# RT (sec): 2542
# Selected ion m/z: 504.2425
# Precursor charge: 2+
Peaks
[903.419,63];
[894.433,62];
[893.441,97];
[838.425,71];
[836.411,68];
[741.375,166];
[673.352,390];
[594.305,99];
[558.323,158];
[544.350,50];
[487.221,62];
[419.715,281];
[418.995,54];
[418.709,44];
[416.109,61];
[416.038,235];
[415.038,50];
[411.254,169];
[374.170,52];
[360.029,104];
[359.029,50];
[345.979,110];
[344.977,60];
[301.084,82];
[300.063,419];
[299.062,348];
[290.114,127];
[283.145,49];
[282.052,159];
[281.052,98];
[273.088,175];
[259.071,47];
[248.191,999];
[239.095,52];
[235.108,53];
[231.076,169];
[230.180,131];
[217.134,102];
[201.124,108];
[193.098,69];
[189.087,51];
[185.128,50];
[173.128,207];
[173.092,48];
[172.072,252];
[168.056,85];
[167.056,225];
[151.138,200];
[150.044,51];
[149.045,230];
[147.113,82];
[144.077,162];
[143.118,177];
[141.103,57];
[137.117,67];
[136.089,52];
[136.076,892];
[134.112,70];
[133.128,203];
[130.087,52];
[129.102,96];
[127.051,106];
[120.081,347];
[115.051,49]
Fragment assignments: [(151.138, "y1 +K[Label:2H(4)]"), (248.191, "y2 +P"), (411.254, "y3 +Y"), (558.323, "y4 +F"), (673.352, "y5 +D"), (836.411, "y6 +Y"), (418.709, "y6++"), (893.441, "y7 +G"), (172.072, "b2 +NG"), (133.128, "y1-H2O"), (134.112, "y1-NH3"), (230.180, "y2-H2O"), (144.077, "a2"), (120.081, "Imm-F"), (136.076, "Imm-Y")]
Peptide: NGYDFYPK[Label:2H(4)]
Certainty: 0.99
Other contenders: none close
PTMs: a SILAC label on K8
Molecular formula: C48H58[2H]4N10O14
Calculated monoisotopic mass: 1006.4698 Da
Residues whose order the peaks leave open: none

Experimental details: Organism(s): Homo sapiens. Recorded for this sample: strain: HAP1; material: cells; dose: 5 µM; time: 4 hours; extract: diGly (ubiquitin remnant) peptide enrichment. Peptides were produced with trypsin as the protease. Instrument: Q Exactive Plus; fragmentation: HCD.